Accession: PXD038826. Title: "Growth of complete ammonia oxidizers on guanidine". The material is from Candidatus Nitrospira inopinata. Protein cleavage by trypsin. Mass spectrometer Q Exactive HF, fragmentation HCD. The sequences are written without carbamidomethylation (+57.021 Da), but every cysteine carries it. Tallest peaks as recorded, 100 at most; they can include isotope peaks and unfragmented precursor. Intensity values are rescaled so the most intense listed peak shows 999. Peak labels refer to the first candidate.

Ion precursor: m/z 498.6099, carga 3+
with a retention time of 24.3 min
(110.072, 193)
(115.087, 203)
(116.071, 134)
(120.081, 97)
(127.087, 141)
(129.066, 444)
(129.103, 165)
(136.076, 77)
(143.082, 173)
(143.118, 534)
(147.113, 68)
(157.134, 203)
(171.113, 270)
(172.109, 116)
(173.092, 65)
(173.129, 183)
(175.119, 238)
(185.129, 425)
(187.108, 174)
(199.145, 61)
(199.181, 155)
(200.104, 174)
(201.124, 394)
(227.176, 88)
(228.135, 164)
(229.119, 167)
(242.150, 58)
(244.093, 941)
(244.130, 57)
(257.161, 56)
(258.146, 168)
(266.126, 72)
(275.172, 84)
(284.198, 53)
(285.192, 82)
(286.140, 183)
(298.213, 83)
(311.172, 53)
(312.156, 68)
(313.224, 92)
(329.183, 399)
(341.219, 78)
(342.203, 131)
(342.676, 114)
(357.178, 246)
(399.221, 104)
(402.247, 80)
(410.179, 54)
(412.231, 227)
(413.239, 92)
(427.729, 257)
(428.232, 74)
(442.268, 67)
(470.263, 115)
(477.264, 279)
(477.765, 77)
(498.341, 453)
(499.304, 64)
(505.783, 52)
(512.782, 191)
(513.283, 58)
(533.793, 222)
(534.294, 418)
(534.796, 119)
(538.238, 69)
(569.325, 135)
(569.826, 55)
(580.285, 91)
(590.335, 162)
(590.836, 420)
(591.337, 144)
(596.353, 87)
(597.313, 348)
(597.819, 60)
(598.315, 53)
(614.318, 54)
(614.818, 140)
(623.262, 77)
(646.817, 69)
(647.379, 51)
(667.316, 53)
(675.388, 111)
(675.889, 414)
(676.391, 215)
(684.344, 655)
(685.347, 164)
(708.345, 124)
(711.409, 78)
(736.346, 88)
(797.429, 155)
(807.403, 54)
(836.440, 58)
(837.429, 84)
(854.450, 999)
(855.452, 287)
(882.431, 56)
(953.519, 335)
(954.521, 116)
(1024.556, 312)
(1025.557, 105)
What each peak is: 147.113: y_1, 275.172: y_2, 412.231: y_3, 597.313: y_5, 684.344: y_6, 342.676: y_6²⁺, 797.429: y_7, 399.221: y_7²⁺, 854.450: y_8, 427.729: y_8²⁺, 953.519: y_9, 477.264: y_9²⁺, 1024.556: y_10, 512.782: y_10²⁺, 569.325: y_11²⁺, 129.066: b_2, 244.093: b_3, 357.178: b_4, 470.263: b_5, 129.103: y_1-H2O, 257.161: y_2-H2O, 258.146: y_2-NH3, 580.285: y_5-NH3, 667.316: y_6-NH3, 836.440: y_8-H2O, 837.429: y_8-NH3, 329.183: a_4, 442.268: a_5, 143.118: internal AV-CO, 157.134: internal IA-CO, 171.113: internal AV, 173.129: internal LS-CO, 185.129: internal IA, 199.181: internal II-CO, 201.124: internal LS, 227.176: internal II, 228.135: internal AVG, 229.119: internal DI, 266.126: internal QH, 284.198: internal IAV, 286.140: internal GDI, 298.213: internal IIA, 341.219: internal IAVG, 342.203: internal DII, 410.179: internal SGQH, 413.239: internal DIIA, 110.072: immonium H, 428.232: y_8²⁺ M+1, 477.765: y_9²⁺ M+1, 513.283: y_10²⁺ M+1, 569.826: y_11²⁺ M+1, 598.315: y_5 M+1, 685.347: y_6 M+1, 855.452: y_8 M+1, 954.521: y_9 M+1, 1025.557: y_10 M+1
Possible peptides:
1) AGDIIAVGLSGQHQK (99%)
Modified residues: none
Molecular formula: C64H108N20O21
Calculated monoisotopic mass: 1492.7998 Da
Precursor error: +5.4 ppm
Share of listed intensity explained: 66%
Bond coverage: 12 of 14
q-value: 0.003
Protein: Short chain amide porin (NITINOP_2921, A0A0S4KUZ2)
Residues: 262-276
Observed mass: 1492.808 Da
Residues the ladder does not order: A1-G2, G11-Q12